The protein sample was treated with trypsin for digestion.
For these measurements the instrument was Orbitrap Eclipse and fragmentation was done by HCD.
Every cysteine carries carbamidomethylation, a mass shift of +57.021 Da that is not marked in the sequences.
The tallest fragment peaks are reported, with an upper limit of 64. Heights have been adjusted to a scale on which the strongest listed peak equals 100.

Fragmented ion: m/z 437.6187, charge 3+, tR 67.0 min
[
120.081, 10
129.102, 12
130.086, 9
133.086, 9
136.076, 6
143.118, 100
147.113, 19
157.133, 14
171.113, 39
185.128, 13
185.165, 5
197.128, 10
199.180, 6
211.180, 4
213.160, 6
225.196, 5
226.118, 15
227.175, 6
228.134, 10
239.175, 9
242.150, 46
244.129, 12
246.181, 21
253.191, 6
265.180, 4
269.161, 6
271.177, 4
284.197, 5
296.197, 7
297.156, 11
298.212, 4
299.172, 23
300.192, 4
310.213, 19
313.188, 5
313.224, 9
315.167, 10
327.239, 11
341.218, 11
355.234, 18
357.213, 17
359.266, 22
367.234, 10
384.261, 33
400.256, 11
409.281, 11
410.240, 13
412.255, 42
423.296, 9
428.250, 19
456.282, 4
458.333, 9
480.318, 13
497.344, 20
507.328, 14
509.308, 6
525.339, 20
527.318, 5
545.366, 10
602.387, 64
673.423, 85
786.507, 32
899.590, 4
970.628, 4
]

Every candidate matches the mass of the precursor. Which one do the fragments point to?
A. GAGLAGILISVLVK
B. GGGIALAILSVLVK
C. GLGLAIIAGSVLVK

Answer: C

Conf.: 99%
Fragment ions: 129.102 (y1-H2O) | 130.086 (y1-NH3) | 143.118 (a2) | 147.113 (y1) | 157.133 (int. LA-CO) | 171.113 (b2) | 185.128 (int. LA) | 185.165 (int. VL-CO) | 199.180 (int. II-CO) | 213.160 (int. VL) | 226.118 (int. GSV-H2O) | 227.175 (int. II) | 228.134 (b3) | 242.150 (int. GLA) | 244.129 (int. GSV) | 246.181 (y2) | 284.197 (int. LGL) | 298.212 (int. LAI) | 300.192 (int. SVL) | 313.224 (a4) | 315.167 (int. AGSV) | 341.218 (b4) | 355.234 (int. LGLA) | 357.213 (int. GSVL) | 359.266 (y3) | 384.261 (a5) | 412.255 (b5) | 458.333 (y4) | 497.344 (a6) | 507.328 (b6-H2O) | 525.339 (b6) | 545.366 (y5) | 602.387 (y6) | 673.423 (y7) | 786.507 (y8) | 899.590 (y9) | 970.628 (y10)